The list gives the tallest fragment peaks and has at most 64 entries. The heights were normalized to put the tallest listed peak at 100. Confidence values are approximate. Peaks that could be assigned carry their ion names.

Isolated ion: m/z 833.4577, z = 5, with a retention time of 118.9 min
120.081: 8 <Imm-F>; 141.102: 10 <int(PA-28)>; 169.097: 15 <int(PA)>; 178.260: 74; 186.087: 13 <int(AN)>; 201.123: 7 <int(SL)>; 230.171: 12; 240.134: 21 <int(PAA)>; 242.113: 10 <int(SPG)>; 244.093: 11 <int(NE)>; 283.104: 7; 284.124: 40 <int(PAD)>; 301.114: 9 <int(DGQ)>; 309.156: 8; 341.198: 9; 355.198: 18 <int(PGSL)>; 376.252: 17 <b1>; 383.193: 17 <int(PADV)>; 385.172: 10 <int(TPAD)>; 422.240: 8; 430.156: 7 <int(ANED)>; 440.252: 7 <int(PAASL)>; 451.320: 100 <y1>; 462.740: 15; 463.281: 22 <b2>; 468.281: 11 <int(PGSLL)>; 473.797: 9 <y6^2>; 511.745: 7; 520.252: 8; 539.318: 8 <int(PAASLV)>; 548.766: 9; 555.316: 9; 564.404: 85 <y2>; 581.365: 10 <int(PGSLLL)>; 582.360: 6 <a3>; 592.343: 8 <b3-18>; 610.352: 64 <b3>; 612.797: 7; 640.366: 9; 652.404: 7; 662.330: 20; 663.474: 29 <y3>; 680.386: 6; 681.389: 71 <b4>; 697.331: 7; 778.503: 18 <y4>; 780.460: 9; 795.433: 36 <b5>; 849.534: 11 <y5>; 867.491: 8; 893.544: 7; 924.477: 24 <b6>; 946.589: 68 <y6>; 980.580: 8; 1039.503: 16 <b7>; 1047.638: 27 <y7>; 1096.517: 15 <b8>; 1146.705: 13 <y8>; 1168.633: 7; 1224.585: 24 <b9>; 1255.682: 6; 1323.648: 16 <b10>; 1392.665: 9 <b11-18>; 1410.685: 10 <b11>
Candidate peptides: {"[TMTpro]-ASFANEDGQVSPGSLLLAGAIAGM[Oxidation]PAASLVTPADVIK[TMTpro]": "98%"}
Mods: a TMTpro tag on the N-terminus, oxidation on M24 and a TMTpro tag on K37; Molecular formula: C172[13C]14H306N42[15N]4O58S; Precursor error: +1.0 ppm; Backbone bonds with an ion: 19 of 36; Protein match: Electrogenic aspartate/glutamate antiporter SLC25A13, mitochondrial (Slc25a13, Q9QXX4); Position in protein: 510-546; Species: Mus musculus; Observed mass: 4162.252 Da; Stretches of unproven order: P12-L29

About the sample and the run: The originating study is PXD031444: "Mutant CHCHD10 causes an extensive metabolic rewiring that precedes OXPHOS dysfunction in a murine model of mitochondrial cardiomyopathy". Organism of origin: Mus musculus. The sample: material: heart. Enzymatic digestion was performed using trypsin. Tandem mass spectra were obtained on Orbitrap Fusion Lumos by means of HCD fragmentation.